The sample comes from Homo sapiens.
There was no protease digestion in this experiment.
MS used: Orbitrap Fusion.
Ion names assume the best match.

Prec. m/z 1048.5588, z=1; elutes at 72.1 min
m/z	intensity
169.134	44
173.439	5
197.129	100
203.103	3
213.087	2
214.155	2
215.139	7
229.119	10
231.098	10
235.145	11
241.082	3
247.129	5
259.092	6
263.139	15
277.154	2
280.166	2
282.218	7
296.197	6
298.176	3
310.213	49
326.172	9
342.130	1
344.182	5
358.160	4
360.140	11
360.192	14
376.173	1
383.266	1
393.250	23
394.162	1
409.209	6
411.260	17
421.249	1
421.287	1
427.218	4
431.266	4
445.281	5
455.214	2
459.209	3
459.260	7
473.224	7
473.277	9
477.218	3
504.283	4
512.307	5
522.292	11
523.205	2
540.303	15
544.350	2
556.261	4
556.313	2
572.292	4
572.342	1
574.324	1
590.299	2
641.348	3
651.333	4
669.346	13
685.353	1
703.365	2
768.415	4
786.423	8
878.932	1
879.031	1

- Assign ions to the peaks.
  y2-H2O 229.119, a2 235.145, y2 247.129, b2 263.139, y3-H2O 358.160, b3 360.192, y3 376.173, a4 431.266, y4-H2O 459.209, b4 459.260, y4 477.218, a5 544.350, y5-H2O 572.292, b5 572.342, y5 590.299, y7-H2O 768.415, y7 786.423

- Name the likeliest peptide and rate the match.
  - YVPVITEEV 99%

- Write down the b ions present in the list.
  b2, b3, b4 and b5.